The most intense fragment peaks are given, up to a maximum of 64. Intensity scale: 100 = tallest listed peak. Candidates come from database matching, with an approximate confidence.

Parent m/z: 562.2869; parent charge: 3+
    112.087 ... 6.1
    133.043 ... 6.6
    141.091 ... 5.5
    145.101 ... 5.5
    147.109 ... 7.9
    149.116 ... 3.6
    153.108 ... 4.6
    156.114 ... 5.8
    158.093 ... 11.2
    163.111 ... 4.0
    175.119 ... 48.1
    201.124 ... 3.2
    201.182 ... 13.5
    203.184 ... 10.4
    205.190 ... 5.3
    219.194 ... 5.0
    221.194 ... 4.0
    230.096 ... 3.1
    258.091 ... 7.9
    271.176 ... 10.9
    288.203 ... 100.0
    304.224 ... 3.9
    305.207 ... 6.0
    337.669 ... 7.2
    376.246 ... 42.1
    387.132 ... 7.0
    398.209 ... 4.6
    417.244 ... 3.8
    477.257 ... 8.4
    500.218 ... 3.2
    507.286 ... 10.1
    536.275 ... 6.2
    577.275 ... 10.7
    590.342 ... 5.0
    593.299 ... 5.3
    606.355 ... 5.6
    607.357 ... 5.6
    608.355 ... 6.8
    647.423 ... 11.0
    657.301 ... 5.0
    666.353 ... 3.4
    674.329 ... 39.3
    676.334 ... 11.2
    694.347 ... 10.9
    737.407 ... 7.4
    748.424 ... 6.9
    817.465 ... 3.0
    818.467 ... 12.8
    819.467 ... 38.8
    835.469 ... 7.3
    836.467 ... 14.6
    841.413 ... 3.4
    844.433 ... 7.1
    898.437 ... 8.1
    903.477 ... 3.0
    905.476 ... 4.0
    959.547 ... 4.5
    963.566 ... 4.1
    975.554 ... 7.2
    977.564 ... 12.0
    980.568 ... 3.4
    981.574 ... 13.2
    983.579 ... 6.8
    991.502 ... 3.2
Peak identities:
ion	m/z
y1+	175.119
y2+	288.203
y3+	417.244
y4+	577.275
y5+	674.329
y5++	337.669
y7+	844.433
y8+	991.502
b1+	376.246
b2+	536.275
b3+	593.299
b4+	694.347
b5+	841.413
b6+	898.437
y1-NH3+	158.093
y2-NH3+	271.176
y5-NH3+	657.301
b4-H2O+	676.334
a4+	666.353
internal-PC(+57.02)-CO	230.096
internal-PC(+57.02)	258.091
internal-PC(+57.02)E	387.132
internal-IPC(+57.02)E	500.218
immonium R-NH3	112.087
immonium C(cam)	133.043
Putative peptide: (+304.21)-AC(+57.02)GTFGIPC(+57.02)ELR
P(correct): 99%
Modified residues: an iTRAQ 8-plex tag on the N-terminus, carbamidomethylation on C2 and carbamidomethylation on C9
Chemical formula: C65[13C]7H117N20[15N]O21S2
Precursor error: +0.5 ppm
Share of listed intensity explained: 56%
Cleavages seen: 11 of 11

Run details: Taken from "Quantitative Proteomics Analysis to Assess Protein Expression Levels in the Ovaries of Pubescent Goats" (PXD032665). Biological source: Capra hircus. The sample: strain: Anhui white goat; material: ovary; itraq mix: prepubertal and pubertal ovaries. Enzyme: trypsin. The spectra were recorded on Q Exactive HF.